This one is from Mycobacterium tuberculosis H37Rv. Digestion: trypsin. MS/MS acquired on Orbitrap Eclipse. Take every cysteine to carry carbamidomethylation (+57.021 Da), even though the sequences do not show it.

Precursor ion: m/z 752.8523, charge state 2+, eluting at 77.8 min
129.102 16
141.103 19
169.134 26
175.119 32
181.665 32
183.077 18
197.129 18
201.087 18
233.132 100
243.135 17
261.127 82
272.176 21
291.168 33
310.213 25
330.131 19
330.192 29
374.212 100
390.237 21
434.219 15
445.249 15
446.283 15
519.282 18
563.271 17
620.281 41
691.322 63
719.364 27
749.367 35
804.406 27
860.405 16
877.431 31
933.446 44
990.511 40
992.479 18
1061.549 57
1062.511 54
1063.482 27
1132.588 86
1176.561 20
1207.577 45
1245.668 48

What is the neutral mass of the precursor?
Taking the proton mass 1.00728 off the m/z and then multiplying by 2 gives 1503.690 Da.

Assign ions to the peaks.
175.119 y1 | 434.219 y4 | 620.281 y6 | 691.322 y7 | 804.406 y8 | 933.446 y9 | 201.087 b2 | 330.131 b3 | 183.077 b2-H2O

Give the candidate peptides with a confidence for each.
EAELEEIAGEGAMR
Confidence: confident
Further peaks fit a co-eluting peptide: M(+15.99)LLAAIQTEEVSGK, charge 2, m/z 753.40; its peaks: 261.127 b2 | 291.168 y3 | 374.212 b3 | 390.237 y4 | 445.249 b4 | 519.282 y5 | 749.367 y7 | 877.431 y8 | 990.511 y9 | 1061.549 y10 | 1132.588 y11 | 1245.668 y12